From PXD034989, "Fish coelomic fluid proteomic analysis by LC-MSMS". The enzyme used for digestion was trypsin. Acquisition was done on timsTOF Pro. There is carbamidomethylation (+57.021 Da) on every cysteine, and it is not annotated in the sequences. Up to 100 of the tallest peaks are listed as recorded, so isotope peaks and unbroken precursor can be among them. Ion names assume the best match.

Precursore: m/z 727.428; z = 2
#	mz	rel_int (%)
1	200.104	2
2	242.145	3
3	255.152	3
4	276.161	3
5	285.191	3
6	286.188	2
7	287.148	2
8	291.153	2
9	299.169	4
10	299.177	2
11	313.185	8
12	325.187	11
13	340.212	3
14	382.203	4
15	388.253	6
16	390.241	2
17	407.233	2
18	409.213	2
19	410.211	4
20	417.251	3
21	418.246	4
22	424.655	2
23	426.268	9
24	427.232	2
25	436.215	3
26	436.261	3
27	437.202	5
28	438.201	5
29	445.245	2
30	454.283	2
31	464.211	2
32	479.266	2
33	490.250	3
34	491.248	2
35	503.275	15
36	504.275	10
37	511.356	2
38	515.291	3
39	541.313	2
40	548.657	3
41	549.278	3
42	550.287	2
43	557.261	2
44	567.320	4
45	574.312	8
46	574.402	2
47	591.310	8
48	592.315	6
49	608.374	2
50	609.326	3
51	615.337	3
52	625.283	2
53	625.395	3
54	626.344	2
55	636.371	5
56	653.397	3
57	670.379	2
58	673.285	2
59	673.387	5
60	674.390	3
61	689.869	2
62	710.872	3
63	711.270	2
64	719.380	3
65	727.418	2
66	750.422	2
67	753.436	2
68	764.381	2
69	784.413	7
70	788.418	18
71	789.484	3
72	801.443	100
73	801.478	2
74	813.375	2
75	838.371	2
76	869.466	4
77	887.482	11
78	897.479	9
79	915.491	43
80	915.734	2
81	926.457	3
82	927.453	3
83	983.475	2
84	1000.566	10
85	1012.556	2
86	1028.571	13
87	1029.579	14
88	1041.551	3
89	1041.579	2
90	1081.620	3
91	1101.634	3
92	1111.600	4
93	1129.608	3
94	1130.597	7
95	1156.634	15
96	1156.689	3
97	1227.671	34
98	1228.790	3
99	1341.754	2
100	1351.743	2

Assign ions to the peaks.
y3 +LER 417.251; y5 +SS 591.310; y7 +PL 801.443; y8 +N 915.491; y9 +L 1028.571; y11 +GA 1156.634; y12 +A 1227.671; b5 426.268; b7 +LN 653.397; y7-NH3 784.413; y8-H2O 897.479; y10-H2O 1081.620; y10-H2O(2+) 541.313; b7-NH3 636.371; precursor(2+) 727.418; internal-AGA 200.104; internal-LAGA 313.185; internal-LNP 325.187; y5+i 592.315; y9+i 1029.579

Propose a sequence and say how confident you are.
1. LLAGALNPLSSLER | 90%

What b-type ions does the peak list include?
b5 and b7.

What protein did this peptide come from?
LRRCT domain-containing protein (GSONMT00068092001, A0A060W6J8, Oncorhynchus mykiss), residues 202 to 215 (other genes whose proteins hold it: 3).

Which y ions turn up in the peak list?
y3, y5, y7, y8, y9, y11 and y12.

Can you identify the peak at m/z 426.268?
At m/z 426.268 the ion is b5, which denotes the first 5 residues (LLAGA), charge 1+.